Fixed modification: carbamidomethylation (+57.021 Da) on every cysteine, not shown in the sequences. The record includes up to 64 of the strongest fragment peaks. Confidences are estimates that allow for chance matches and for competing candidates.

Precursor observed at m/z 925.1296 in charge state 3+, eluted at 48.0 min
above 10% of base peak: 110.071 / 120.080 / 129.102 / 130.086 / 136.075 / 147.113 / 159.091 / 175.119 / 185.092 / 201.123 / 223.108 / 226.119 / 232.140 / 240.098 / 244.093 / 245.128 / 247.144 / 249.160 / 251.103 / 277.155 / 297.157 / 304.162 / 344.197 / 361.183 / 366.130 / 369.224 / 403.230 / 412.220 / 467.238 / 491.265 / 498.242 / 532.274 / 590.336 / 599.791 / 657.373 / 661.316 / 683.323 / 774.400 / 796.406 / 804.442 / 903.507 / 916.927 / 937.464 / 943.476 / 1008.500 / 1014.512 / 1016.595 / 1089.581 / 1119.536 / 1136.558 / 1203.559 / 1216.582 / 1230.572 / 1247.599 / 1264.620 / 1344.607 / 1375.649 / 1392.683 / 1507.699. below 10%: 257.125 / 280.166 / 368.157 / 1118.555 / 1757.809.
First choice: ANKPFVFVISYDQQQAYIEEVER (0.99)
PTMs: none
Theoretical neutral mass: 2772.3759 Da
Intensity explained: 63%
Neutral mass: 2772.367 Da
Order taken from the database: A1-V6, S10-Y11
Ions assigned: 1008.500 [y8], 937.464 [y7], 136.075 [imm Y], 774.400 [y6], 1136.558 [y9], 661.316 [y5], 175.119 [y1], 120.080 [imm F], 532.274 [y4], 1264.620 [y10], 903.507 [b8], 245.128 [internal-PF], 491.265 [internal-PFVF], 590.336 [internal-PFVFV], 1119.536 [y9-NH3], 403.230 [y3], 344.197 [internal-PFV], 244.093 [internal-DQ], 1507.699 [y12], 657.373 [b6], 201.123 [internal-IS], 366.130 [internal-SYD], 223.108 [internal-SY-CO], 247.144 [internal-FV], 804.442 [b7], 277.155 [internal-YI], 1375.649 [y11-NH3], 304.162 [y2], 249.160 [internal-YI-CO], 297.157 [b3-NH3], 1016.595 [b9], 1392.683 [y11], 251.103 [internal-SY], 1247.599 [y10-NH3], 1757.809 [y14], 1118.555 [y9-H2O], 257.125 [internal-QQ]

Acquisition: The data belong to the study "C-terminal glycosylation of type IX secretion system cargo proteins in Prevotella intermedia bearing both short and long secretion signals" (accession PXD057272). The sample comes from Prevotella intermedia ATCC 25611 = DSM 20706. The sample: strain: ATCC 25611; medium: brain-heart infusion and tryptic soy broth with hemin, vitamin K and cysteine; time: 24 h growth. The sample was digested using trypsin. Data acquired on Orbitrap Fusion Lumos.